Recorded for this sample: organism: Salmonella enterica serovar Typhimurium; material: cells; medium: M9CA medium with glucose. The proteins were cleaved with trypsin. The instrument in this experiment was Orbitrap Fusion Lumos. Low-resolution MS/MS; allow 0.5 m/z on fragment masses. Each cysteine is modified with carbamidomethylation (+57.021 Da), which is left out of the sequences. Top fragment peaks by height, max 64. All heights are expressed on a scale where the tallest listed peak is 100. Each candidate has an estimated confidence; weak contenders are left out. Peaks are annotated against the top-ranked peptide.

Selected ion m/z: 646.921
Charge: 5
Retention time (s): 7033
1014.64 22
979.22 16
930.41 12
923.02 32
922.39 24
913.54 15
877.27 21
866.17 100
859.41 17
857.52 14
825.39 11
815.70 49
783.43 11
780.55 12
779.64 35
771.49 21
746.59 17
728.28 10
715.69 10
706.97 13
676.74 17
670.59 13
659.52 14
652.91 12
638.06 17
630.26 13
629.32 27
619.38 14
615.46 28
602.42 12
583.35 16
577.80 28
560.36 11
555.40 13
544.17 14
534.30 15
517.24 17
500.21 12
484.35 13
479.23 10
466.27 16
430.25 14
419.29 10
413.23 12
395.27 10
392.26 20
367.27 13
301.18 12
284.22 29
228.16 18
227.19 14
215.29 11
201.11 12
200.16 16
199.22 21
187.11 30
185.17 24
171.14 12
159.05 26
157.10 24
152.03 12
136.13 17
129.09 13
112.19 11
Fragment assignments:
ion	m/z
y2 +HK	284.22
y3 +E	413.23
y4 +A	484.35
y7 +GHF	825.39
y11++	659.52
y14++ +AQI	815.70
y15++ +T	866.17
y17++ +LL	979.22
b2 +DA	187.11
b3 +N	301.18
b5 +DT	517.24
b9	877.27
y1-H2O	129.09
y3-H2O	395.27
y4-H2O	466.27
b5-NH3	500.21
b9-H2O	859.41
a2	159.05
y10++ or b12++	602.42
y21-H2O+++ or y13++	779.64
y18++ or b20++	1014.64
Ranking:
* DANDTGSTDVQVALLTAQINHLQGHFAEHK 70%
* GENDSGSTEVQVALLTAQINHLQGHFAEHK 20%
More than one sequence is compatible with the scan.